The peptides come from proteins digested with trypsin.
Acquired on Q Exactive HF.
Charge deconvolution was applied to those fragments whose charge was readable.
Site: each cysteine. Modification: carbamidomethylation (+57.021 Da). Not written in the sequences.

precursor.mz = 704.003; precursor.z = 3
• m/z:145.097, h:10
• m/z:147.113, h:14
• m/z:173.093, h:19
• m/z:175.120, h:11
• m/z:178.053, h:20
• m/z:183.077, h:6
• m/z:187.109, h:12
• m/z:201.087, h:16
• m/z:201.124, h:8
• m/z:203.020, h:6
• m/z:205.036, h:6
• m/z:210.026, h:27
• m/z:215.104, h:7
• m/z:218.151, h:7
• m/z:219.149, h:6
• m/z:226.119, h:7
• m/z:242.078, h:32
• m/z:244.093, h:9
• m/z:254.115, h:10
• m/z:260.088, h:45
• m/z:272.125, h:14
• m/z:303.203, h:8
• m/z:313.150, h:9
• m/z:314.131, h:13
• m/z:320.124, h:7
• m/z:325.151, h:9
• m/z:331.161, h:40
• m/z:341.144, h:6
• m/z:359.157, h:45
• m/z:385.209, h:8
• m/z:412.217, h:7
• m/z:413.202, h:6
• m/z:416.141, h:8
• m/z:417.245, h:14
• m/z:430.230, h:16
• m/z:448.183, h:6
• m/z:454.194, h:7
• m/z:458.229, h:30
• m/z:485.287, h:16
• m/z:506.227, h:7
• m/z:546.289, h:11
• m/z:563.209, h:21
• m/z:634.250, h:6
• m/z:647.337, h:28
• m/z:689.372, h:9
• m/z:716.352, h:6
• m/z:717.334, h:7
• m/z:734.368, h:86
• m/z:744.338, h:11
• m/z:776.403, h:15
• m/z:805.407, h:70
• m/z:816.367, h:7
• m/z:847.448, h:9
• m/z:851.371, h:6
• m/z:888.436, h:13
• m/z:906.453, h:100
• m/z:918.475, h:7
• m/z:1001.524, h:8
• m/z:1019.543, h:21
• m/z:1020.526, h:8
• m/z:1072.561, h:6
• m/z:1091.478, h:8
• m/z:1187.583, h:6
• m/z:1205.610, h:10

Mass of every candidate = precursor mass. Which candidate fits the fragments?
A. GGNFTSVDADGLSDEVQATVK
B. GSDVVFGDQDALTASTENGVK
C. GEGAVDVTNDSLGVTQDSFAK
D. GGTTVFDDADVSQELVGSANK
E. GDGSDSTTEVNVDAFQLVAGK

Best fit: B
The b and y ions that match come to 1 for A, 13 for B, 3 for C, 1 for D and 2 for E.

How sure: 0.99
Assigned peaks: 145.097 is internal TA-CO; 147.113 is y1; 173.093 is internal TA; 187.109 is internal DV-CO; 215.104 is internal DV; 242.078 is b3-H2O; 244.093 is internal DQ; 260.088 is b3; 303.203 is y3; 320.124 is internal FGD; 331.161 is a4; 341.144 is b4-H2O; 359.157 is b4; 416.141 is internal GDQD; 417.245 is y4; 430.230 is a5; 448.183 is internal FGDQ; 458.229 is b5; 546.289 is y5; 647.337 is y6; 716.352 is y7-H2O; 734.368 is y7; 805.407 is y8; 888.436 is y9-H2O; 906.453 is y9; 1001.524 is y10-H2O; 1019.543 is y10; 1072.561 is y11-H2O; 1187.583 is y12-H2O; 1205.610 is y12